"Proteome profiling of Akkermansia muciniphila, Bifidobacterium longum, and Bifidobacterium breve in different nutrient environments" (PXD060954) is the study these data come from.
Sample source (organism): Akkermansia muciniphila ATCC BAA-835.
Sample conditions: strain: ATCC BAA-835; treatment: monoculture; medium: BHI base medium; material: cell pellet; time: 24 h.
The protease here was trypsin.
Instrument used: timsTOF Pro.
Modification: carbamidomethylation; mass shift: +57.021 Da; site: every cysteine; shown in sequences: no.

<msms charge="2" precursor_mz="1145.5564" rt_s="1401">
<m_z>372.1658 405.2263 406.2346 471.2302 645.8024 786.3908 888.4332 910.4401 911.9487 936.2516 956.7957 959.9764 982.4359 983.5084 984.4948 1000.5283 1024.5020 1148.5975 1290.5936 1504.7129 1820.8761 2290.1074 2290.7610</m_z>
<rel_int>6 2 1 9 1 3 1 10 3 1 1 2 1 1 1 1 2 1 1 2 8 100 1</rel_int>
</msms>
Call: GWQVPAFTLPANCQDTVVMR - 90%
Mods: only the fixed ones
Formula: C101H156N28O29S2
Calculated monoisotopic mass: 2289.1034 Da
Error: -2.3 ppm
Bond coverage: 5 of 19
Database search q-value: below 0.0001
Source protein: Glutamate decarboxylase (Amuc_0372, B2UN99)
Order taken from the database: G1-Q3, P5-F7, T8-L9, P10-V17, V18-R20
Ions assigned: 372.1658 (b3), 405.2263 (y3), 471.2302 (b4), 645.8024 (y11++), 786.3908 (b7), 910.4401 (y16++), 959.9764 (y17++), 983.5084 (b9-NH3), 1000.5283 (b9), 1290.5936 (y11), 1504.7129 (y13), 2290.1074 (parent)